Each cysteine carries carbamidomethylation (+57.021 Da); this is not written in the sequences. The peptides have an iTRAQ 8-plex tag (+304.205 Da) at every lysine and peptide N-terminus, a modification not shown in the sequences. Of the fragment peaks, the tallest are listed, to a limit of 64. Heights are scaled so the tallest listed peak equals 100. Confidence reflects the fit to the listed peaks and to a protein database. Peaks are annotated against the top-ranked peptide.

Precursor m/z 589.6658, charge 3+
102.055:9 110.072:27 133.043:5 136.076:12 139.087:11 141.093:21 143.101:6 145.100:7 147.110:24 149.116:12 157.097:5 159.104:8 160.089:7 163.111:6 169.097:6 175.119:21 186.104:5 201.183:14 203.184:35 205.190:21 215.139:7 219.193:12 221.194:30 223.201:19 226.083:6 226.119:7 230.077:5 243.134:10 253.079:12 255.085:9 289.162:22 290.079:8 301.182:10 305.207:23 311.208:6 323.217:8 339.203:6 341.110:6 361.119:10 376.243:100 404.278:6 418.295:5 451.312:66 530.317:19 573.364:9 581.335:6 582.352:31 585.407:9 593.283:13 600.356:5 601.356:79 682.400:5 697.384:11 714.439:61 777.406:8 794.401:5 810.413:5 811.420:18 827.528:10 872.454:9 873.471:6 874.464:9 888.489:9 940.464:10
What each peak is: immonium E 102.06, int PGA 226.12, int ND 230.08, int LE 243.13, intact tag 305.21, b1 376.24, y1 451.31, b3 530.32, a4 573.36, y2 582.35, b4 601.36, y3 697.38, b5 714.44, y4-NH3 794.40, y4 811.42, b6 827.53, y5 940.46
Candidate: APGAILENDMK
Probability correct: 0.99
Modified residues: only the fixed ones; Calculated mass: 1765.9858 Da; Precursor mass error: -5.8 ppm; Intensity explained: 48%; Taxon: Penaeus vannamei

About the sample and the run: The sample is from Penaeus vannamei. Sample conditions: material: hepatopancreas; treatment: white spot syndrome virus infection; time: 12 h post infection. The proteins underwent trypsin digestion. Note that the instrument was Q Exactive HF.